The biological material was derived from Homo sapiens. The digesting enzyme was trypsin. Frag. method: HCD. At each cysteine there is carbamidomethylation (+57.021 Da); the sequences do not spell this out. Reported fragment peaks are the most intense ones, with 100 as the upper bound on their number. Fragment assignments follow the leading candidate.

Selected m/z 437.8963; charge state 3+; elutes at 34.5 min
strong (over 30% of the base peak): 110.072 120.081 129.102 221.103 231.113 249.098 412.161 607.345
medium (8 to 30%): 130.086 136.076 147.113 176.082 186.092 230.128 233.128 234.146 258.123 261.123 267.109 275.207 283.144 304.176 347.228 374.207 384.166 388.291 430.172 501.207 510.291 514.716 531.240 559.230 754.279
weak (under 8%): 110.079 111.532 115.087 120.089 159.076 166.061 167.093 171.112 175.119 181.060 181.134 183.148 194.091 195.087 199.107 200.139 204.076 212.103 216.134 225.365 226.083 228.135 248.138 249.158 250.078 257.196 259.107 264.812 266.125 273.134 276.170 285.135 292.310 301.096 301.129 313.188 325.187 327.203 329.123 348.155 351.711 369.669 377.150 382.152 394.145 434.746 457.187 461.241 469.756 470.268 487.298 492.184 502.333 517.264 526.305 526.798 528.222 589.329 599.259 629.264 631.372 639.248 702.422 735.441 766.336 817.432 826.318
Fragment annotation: y1 +K = 147.113, y2 +S = 234.146, y3 +I = 347.228, y4 +Y = 510.291, y5 +P = 607.345, y5++ = 304.176, y6 +K = 735.441, b2 +EH = 267.109, b3 +Y = 430.172, y1-H2O = 129.102, y1-NH3 = 130.086, y2-H2O = 216.134, y5-H2O = 589.329, b2-H2O = 249.098, b3-H2O = 412.161, b4-H2O = 559.230, PY-CO internal = 233.128, PY internal = 261.123, HY-CO internal = 273.134, FK internal = 276.170, HY internal = 301.129, PYI internal = 374.207, PYIS internal = 461.241, H immonium = 110.072, F immonium = 120.081, Y immonium = 136.076
Suggested sequence: EHYFKPYISK, secure
Modified residues: none; Calculated mass: 1310.6659 Da; Matched intensity: 61%; Bonds covered: 8 of 9; From protein: Retinoblastoma-like protein 1 (RBL1, P28749); Location: 268-277; Protein's organism: Homo sapiens; Stretches of unproven order: E1-H2